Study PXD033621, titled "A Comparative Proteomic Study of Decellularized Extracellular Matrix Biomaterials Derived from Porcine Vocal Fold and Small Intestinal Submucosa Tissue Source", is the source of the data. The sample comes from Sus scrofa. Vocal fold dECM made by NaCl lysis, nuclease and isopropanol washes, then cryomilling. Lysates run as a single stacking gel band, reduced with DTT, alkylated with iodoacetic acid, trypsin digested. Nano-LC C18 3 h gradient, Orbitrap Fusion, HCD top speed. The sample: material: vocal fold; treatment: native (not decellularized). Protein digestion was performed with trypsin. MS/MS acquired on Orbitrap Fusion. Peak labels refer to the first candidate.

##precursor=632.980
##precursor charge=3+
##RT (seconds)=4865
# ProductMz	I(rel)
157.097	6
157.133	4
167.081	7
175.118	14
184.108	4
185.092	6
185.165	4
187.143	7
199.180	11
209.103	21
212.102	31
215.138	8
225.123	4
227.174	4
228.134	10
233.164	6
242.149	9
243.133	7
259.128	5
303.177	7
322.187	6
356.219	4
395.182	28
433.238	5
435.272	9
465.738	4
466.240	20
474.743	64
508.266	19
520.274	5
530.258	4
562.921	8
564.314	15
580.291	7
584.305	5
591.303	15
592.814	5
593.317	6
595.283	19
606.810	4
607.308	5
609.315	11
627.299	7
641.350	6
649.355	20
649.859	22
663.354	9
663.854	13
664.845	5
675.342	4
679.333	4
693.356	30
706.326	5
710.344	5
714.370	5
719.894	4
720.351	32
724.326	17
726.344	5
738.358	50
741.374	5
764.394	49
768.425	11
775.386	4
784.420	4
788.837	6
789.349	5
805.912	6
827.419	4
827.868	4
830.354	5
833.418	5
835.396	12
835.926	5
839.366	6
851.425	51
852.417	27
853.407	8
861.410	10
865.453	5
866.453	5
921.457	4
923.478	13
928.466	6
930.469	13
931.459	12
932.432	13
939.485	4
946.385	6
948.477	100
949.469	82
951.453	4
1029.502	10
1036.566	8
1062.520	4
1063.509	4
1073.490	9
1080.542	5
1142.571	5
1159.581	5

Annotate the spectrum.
{"y1 +R": 175.118, "y2 +F": 322.187, "y3 +L": 435.272, "y4 +E": 564.314, "y5 +E": 693.356, "y6 +A": 764.394, "y7 +S": 851.425, "y8 +P": 948.477, "y8^2": 474.743, "y9 +N": 1062.520, "y10 +P": 1159.581, "y10^2": 580.291, "b2 +AH": 209.103, "b3 +W": 395.182, "b4 +L": 508.266, "b5 +T": 609.315, "b6 +E": 738.358, "y5-H2O": 675.342, "y7-H2O": 833.418, "y8-H2O": 930.469, "y8-H2O^2": 465.738, "b5-H2O": 591.303, "b6-H2O": 720.351, "b8-NH3": 932.432, "parent-NH3^3": 627.299, "internal-PS-CO": 157.097, "internal-PS-H2O": 167.081, "internal-PN-CO": 184.108, "internal-PS": 185.092, "internal-LT-CO": 187.143, "internal-PN": 212.102, "internal-LT": 215.138, "internal-EL-H2O": 225.123, "internal-EL": 243.133, "internal-WLTE": 530.258}

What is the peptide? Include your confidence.
AHWLTEPNPSAEELFR
Chance of being right: 99%